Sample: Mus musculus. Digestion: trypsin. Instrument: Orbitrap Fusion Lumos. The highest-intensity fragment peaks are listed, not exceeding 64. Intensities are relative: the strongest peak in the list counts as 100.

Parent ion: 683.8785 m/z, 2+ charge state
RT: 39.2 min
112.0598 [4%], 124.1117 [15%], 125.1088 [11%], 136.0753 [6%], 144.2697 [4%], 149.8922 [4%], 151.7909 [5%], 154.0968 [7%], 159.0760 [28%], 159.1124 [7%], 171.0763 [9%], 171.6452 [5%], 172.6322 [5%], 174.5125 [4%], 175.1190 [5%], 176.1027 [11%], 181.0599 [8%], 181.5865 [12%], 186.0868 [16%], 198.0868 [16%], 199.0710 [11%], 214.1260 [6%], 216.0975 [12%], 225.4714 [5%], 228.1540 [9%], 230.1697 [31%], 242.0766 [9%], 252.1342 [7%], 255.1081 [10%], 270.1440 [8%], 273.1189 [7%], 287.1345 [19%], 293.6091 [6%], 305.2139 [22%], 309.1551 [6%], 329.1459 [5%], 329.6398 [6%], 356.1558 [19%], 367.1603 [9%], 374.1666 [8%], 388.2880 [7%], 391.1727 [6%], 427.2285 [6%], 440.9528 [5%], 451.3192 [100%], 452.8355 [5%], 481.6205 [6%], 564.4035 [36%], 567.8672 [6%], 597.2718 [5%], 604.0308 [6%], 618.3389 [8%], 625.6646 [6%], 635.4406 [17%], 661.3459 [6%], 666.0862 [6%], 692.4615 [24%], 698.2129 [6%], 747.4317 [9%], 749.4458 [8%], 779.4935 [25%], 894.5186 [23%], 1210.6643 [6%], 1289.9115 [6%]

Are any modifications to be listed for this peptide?
Yep: a TMTpro tag on K11.

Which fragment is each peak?
451.32 is y1+ +K[TMTpro]; 564.40 is y2+ +I; 635.44 is y3+ +A; 692.46 is y4+ +G; 779.49 is y5+ +S; 894.52 is y6+ +D; 159.08 is b2+ +TG; 287.13 is b3+ +Q; 374.17 is b4+ +S; 356.16 is b4-H2O+; 186.09 is GQ internal; 198.09 is QS-H2O internal; 216.10 is QS internal; 255.11 is GQS-H2O internal; 273.12 is GQS internal; 305.21 is cleaved tag

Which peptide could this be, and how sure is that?
TGQSVDSGAIK[TMTpro]
Est. probability: 0.99